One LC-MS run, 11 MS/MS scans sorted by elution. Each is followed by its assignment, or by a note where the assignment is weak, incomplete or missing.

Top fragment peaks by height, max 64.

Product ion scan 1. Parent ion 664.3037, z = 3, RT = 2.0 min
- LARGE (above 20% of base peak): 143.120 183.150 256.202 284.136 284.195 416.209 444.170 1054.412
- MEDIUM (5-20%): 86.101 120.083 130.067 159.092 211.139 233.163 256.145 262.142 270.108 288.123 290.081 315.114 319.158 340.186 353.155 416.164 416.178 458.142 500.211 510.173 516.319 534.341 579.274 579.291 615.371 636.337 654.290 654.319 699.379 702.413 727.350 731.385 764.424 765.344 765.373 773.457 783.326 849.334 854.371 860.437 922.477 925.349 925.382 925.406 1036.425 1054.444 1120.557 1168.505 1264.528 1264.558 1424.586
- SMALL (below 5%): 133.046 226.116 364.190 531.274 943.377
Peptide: [Carbamidomethyl]-ILPWC[Carbamidomethyl]PIEC[Carbamidomethyl]WYPGDK
Est. probability: 0.70
Measured neutral mass: 1989.889 Da
Interpreted peaks: 143.120 a1 | 159.092 imm W | 256.202 a2 | 262.142 y2 | 270.108 int(PGD) | 284.195 b2 | 319.158 y3 | 340.186 int(PIE) | 416.209 y4 | 444.170 int(PWC[Carbamidomethyl]) | 500.211 int(C[Carbamidomethyl]PIE) | 510.173 int(C[Carbamidomethyl]WY) | 579.274 y5 | 727.350 b5 | 765.344 y6 | 854.371 y13++ | 925.382 y7 | 1036.425 y8-H2O | 1054.444 y8 | 1264.558 y10 | 1424.586 y11

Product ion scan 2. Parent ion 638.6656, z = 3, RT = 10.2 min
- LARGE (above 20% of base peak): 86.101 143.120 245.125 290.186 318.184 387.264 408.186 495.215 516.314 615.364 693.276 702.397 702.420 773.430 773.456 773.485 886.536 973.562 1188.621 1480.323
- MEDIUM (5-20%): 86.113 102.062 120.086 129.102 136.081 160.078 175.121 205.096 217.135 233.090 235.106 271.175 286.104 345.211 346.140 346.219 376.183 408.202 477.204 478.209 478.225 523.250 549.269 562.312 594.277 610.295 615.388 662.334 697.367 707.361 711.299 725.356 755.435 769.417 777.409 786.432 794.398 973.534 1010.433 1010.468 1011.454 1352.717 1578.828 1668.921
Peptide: [Carbamidomethyl]-IFPFYSESLASVEVLR
Est. probability: 0.70
Measured neutral mass: 1912.975 Da
Interpreted peaks: 143.120 a1 | 175.121 y1 | 271.175 y2-NH3 | 290.186 a2 | 318.184 b2 | 387.264 y3 | 516.314 y4 | 562.312 b4 | 615.388 y5 | 702.420 y6 | 707.361 b5-H2O | 711.299 int(PFYSES) | 725.356 b5 | 755.435 y7-H2O | 773.456 y7 | 794.398 b6-H2O | 886.536 y8 | 973.562 y9 | 1010.468 b8-H2O | 1352.717 y12 | 1578.828 y14-H2O

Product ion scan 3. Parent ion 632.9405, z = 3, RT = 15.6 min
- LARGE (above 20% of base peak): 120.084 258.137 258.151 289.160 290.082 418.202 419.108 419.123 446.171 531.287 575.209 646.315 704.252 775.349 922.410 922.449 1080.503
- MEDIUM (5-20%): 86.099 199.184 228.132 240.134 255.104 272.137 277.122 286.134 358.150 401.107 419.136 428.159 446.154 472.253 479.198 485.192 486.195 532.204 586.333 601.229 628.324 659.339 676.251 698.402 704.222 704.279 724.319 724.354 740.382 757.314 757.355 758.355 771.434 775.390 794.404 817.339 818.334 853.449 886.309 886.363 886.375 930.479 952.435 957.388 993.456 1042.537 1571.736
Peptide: [Carbamidomethyl]-DLC[Carbamidomethyl]EEISAFEDLENR
Est. probability: 0.70
Measured neutral mass: 1895.800 Da
Interpreted peaks: 86.099 imm L/I | 272.137 y2-NH3 | 289.160 y2 | 290.082 int(C[Carbamidomethyl]E) | 418.202 y3 | 419.123 int(C[Carbamidomethyl]EE) | 428.159 b3-H2O | 446.171 b3 | 531.287 y4 | 532.204 int(LC[Carbamidomethyl]EE) | 575.209 b4 | 646.315 y5 | 704.252 b5 | 757.355 y6-H2O | 775.349 y6 | 817.339 b6 | 886.363 b7-H2O | 922.410 y7 | 957.388 b8-H2O | 993.456 y8 | 1080.503 y9

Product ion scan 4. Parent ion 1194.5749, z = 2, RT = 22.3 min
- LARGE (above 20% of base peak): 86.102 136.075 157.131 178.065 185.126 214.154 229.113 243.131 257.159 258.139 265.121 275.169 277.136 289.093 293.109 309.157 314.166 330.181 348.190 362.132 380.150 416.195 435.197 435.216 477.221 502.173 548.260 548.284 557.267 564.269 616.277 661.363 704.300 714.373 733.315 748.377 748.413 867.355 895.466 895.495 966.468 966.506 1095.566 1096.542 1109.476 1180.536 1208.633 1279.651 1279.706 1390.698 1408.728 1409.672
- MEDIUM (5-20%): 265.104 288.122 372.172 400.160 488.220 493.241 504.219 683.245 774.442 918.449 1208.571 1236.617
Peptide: AIYESVSDLEALEAFSLLC[Carbamidomethyl]QK at M+2
Est. probability: 0.90
Calculated monoisotopic mass: 2385.1774 Da
Organism: Helicobacter pylori
Measured neutral mass: 2387.135 Da (M+2 peak)
Interpreted peaks: 136.075 imm Y | 157.131 a2 | 185.126 b2 | 257.159 y2-H2O | 275.169 y2 | 330.181 b3-H2O | 348.190 b3 | 435.197 y3 | 548.284 y4 | 564.269 b5 | 661.363 y5 | 748.413 y6 | 895.466 y7 | 966.506 y8 | 1095.566 y9 | 1208.633 y10 | 1279.651 y11 | 1390.698 y12-H2O | 1408.728 y12

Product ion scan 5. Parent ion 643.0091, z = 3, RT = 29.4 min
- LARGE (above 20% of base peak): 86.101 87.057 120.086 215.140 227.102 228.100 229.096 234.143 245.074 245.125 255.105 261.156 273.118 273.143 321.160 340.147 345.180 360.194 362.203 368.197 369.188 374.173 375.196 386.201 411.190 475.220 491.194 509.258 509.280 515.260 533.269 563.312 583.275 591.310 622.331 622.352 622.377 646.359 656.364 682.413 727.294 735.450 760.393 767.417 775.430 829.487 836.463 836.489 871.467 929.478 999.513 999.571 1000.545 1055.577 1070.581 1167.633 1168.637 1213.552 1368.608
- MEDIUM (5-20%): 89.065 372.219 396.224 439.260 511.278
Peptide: [Carbamidomethyl]-NTIFLNPAYTILFQSK
Est. probability: 0.70
Measured neutral mass: 1926.005 Da
Interpreted peaks: 234.143 y2 | 245.125 a2 | 255.105 b2-H2O | 273.118 b2 | 345.180 y3-NH3 | 362.203 y3 | 368.197 b3-H2O | 386.201 b3 | 396.224 int(LNPA) | 515.260 b4-H2O | 533.269 b4 | 622.352 y5 | 646.359 b5 | 735.450 y6 | 760.393 b6 | 836.489 y7 | 1070.581 y9 | 1167.633 y10 | 1168.637 y10 isotope

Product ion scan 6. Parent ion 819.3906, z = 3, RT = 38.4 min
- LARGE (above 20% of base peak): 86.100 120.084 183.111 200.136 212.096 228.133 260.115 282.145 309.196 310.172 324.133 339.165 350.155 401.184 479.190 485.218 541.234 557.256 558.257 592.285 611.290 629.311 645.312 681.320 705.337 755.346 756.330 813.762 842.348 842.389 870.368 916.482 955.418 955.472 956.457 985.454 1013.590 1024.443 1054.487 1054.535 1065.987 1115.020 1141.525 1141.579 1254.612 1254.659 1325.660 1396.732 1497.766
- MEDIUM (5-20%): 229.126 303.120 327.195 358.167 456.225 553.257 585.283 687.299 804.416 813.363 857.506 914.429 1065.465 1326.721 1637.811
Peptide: QVVC[Carbamidomethyl]AASDGATAALSVISYLEH[Carbamidomethyl]H
Est. probability: 0.40
Alternative assignments: QVVC[Carbamidomethyl]AASDGATAALSVISYLEHH[Carbamidomethyl] (prob. 0.35)
The fragments leave the site open.
Measured neutral mass: 2455.150 Da
Interpreted peaks, assuming the first: 200.136 a2 | 228.133 b2 | 309.196 b3-H2O | 310.172 b3-NH3 | 324.133 int(EH[Carbamidomethyl]) | 350.155 y2 | 541.234 b5-NH3 | 592.285 y4 | 611.290 b6-H2O | 629.311 b6 | 755.346 y5 | 804.416 y15-H2O++ | 813.363 b8-H2O | 842.389 y6 | 870.368 b9-H2O | 955.472 y7 | 1054.535 y8 | 1115.020 y21++ | 1141.579 y9 | 1254.659 y10 | 1325.660 y11 | 1396.732 y12 | 1497.766 y13

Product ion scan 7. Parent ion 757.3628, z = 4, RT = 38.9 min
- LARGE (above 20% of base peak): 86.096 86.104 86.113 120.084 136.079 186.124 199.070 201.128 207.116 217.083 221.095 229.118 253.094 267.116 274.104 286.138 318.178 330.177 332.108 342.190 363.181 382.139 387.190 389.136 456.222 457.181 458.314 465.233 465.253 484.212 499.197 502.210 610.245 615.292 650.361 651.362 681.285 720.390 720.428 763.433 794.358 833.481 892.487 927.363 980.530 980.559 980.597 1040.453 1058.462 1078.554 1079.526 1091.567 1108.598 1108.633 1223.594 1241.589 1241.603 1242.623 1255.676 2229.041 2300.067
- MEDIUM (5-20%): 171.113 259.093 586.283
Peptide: LGDTDLIAEVEHDYTIYGEELK[Carbamidomethyl]FGGGK
Est. probability: 0.40
Measured neutral mass: 3025.422 Da
Interpreted peaks: 86.096 imm L/I | 171.113 b2 | 186.124 y2-H2O | 274.104 int(GDT) | 286.138 b3 | 318.178 y4 | 332.108 int(DTD) | 387.190 b4 | 465.253 y5 | 484.212 b5-H2O | 502.210 b5 | 615.292 b6 | 650.361 y6 | 763.433 y7 | 892.487 y8 | 1078.554 y10 | 1223.594 y11-H2O | 1241.603 y11

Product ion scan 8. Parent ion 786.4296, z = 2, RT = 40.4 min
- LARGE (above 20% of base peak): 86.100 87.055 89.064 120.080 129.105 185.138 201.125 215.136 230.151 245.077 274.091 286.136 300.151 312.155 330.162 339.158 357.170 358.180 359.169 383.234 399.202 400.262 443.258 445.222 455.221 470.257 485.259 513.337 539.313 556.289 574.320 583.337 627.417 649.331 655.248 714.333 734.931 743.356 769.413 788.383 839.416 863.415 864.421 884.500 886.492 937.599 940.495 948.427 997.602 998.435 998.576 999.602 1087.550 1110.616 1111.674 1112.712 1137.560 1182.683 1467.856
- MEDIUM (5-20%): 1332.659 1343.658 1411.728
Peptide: not identified
Measured neutral mass: 1570.845 Da

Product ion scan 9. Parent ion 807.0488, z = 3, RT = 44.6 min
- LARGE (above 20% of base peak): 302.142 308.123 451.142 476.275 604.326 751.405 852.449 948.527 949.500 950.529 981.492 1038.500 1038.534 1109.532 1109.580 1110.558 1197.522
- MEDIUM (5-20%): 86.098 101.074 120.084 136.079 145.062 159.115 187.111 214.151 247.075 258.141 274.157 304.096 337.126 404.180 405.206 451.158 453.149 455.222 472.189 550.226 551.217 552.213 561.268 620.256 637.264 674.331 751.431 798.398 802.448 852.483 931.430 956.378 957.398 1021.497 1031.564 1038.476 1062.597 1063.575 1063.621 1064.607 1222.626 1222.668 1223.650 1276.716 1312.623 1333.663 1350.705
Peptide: SVDMGFFS[Formyl]GIQLAGETFQSTLR
Est. probability: 0.85
Calculated monoisotopic mass: 2418.1526 Da
Precursor mass error: -11.6 ppm
Measured neutral mass: 2418.125 Da
Interpreted peaks: 86.098 imm L/I | 159.115 a2 | 187.111 b2 | 304.096 int(DMG) | 472.189 b5-H2O | 476.275 y4 | 637.264 b6 | 751.405 y6 | 852.449 y7 | 956.378 b9 | 981.492 y8 | 1021.497 y9-NH3 | 1038.534 y9 | 1109.580 y10 | 1197.522 b11 | 1222.626 y11 | 1333.663 y12-NH3 | 1350.705 y12

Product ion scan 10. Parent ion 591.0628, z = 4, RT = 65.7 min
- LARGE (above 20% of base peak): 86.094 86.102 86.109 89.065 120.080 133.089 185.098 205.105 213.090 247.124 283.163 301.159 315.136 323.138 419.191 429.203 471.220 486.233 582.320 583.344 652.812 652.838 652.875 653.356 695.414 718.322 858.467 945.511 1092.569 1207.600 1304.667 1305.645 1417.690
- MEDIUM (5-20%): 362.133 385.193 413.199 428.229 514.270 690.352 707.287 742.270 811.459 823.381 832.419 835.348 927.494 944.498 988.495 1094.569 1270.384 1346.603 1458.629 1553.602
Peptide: EGLFGVDILIPDFSYLH[Carbamidomethyl]QIK
Est. probability: 0.30
Alternative assignments: EGLFGVDILIPDFSYLHQIK[Carbamidomethyl] (prob. 0.05)
The fragments leave the site open.
Measured neutral mass: 2360.222 Da
Interpreted peaks, assuming the first: 86.094 imm L/I | 120.080 imm F | 283.163 y4-NH3++ | 419.191 int(FGVD) | 429.203 b4-H2O | 486.233 b5-H2O | 582.320 y4 | 652.838 y10++ | 695.414 y5 | 718.322 b7 | 858.467 y6 | 927.494 y7-H2O | 944.498 b9 | 945.511 y7 | 1092.569 y8 | 1207.600 y9 | 1304.667 y10

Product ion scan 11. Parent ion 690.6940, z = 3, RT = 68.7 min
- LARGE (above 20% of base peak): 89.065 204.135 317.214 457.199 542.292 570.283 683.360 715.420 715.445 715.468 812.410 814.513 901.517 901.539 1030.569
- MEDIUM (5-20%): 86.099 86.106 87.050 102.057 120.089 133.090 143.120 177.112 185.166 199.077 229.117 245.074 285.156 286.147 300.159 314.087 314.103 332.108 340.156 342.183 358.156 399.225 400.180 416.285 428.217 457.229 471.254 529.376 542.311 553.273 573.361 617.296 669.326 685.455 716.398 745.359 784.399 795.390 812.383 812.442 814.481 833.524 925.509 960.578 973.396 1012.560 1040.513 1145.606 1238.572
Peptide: [Carbamidomethyl]-INDGILELDESVGELVLGK
Est. probability: 0.75
Measured neutral mass: 2069.060 Da
Interpreted peaks: 86.099 imm L/I | 143.120 a1 | 204.135 y2 | 229.117 int(LD) | 245.074 int(DE) | 285.156 b2 | 317.214 y3 | 332.108 int(DES) | 399.225 int(DGIL) | 400.180 b3 | 416.285 y4 | 457.199 b4 | 529.376 y5 | 542.292 a5 | 570.283 b5 | 683.360 b6 | 715.445 y7 | 795.390 b7-NH3 | 812.410 b7 | 814.513 y8 | 901.539 y9 | 925.509 b8 | 1012.560 y10-H2O | 1030.569 y10 | 1040.513 b9 | 1145.606 y11 | 1238.572 b11-H2O

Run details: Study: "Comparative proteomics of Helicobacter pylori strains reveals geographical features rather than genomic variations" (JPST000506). The study profiles the whole proteomes of 7 Helicobacter pylori strains by LC-MS/MS. It searches the data against a non-redundant tryptic peptide database built from 52 sequenced H. pylori genomes, so that strains without a sequenced genome can also be analysed. Strains are clustered by proteome profile and compared with genome-based clustering, and phosphorylation sites are identified. Recorded for this sample: organism: Helicobacter pylori. Peptides were produced with trypsin as the protease.